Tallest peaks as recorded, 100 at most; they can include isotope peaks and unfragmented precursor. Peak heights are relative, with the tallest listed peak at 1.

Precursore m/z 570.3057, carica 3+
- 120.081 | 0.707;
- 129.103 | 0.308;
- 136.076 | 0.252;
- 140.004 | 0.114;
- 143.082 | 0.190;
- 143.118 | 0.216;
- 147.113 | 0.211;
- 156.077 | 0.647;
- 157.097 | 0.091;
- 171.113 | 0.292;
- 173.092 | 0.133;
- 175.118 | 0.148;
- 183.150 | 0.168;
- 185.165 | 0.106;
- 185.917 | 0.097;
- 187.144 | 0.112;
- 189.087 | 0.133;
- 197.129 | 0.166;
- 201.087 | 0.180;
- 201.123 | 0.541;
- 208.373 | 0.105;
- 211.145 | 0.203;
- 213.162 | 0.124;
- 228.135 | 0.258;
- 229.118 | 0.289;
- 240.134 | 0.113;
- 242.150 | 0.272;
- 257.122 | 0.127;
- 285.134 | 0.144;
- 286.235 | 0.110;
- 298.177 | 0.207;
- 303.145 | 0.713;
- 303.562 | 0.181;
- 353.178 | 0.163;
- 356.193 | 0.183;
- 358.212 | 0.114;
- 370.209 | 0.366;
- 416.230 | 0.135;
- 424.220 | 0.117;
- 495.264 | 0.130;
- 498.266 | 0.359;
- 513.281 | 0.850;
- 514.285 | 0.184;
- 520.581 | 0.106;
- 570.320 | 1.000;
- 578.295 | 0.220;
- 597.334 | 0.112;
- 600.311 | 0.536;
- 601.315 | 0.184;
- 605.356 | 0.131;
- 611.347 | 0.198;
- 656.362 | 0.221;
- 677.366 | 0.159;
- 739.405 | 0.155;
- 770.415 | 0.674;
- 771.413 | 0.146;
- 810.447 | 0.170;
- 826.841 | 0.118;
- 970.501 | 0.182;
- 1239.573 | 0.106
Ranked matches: {"AAVQQLQAEGLSPLFH": "almost certain"}
Precursor mass error: +0.5 ppm | Intensity explained: 65% | Backbone bonds with an ion: 13 of 15 | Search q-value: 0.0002 | Protein match: Carbonyl reductase [NADPH] 1 (CBR1, Q3SZD7) | Location: 45-60 | Taxon: Bos taurus | Peptide ends: one end was not made by the enzyme | Order not shown by the fragments: G10-L11
Marked peaks: 120.081 F immonium, 143.082 b2, 143.118 internal AV-28, 156.077 y1, 171.113 internal AV, 173.092 internal AE-28, 183.150 internal PL-28, 201.087 internal AE, 201.123 internal LS, 211.145 internal PL, 228.135 internal VQ, 242.150 b3, 285.134 y2-18, 298.177 internal LSP, 303.145 y2, 353.178 b4-17, 356.193 internal VQQ, 358.212 internal PLF, 370.209 b4, 416.230 y3, 498.266 b5, 513.281 y4, 514.285 y4 isotope, 600.311 y5, 601.315 y5 isotope, 611.347 b6, 739.405 b7, 770.415 y7, 771.413 y7 isotope, 810.447 b8, 970.501 y9

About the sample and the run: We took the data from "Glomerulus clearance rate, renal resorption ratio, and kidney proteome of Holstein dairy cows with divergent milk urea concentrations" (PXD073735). Origin (species): Bos taurus. Recorded for this sample: strain: German Holstein; material: kidney cortex and medulla; medium: total mixed ration, 15% crude protein. Digested with trypsin. The mass spectrometer was Q Exactive HF.